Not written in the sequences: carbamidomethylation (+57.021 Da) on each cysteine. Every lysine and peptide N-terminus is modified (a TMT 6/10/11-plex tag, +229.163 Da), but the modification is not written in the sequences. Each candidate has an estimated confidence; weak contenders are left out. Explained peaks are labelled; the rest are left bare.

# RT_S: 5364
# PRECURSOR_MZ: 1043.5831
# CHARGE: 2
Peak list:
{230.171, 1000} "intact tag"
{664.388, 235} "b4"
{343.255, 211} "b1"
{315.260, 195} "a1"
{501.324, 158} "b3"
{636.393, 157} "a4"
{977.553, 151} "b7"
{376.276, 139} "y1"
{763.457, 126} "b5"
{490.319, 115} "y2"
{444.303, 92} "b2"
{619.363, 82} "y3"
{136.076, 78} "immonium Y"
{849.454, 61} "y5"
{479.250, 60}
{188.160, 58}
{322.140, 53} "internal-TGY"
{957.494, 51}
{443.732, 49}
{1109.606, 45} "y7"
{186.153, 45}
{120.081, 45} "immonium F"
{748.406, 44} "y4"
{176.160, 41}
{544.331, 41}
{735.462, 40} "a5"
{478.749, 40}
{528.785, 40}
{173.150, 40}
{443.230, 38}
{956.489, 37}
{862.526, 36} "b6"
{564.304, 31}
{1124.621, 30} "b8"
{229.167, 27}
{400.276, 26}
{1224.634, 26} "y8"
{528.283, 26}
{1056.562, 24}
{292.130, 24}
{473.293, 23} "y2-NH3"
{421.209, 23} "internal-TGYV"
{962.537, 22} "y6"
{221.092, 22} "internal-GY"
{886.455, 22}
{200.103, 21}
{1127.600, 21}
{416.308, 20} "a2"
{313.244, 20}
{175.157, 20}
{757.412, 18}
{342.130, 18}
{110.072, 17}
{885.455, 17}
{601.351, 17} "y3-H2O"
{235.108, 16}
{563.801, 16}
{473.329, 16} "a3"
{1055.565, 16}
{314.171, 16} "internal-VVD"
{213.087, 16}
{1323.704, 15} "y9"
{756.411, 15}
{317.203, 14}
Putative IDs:
* ITGYVVDFLTEENK (99%)
PTMs: only the fixed ones; Molecular formula: C90[13C]8H154N18[15N]2O29; Bond coverage: 13 of 13; Protein's organism: Mus musculus; Measured neutral mass: 2085.152 Da

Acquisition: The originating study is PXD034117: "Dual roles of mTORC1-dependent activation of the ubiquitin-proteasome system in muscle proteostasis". The specimen is from Mus musculus. Sample details: material: skeletal muscle. Proteolytic enzyme: trypsin. The peptides were measured on Q Exactive HF.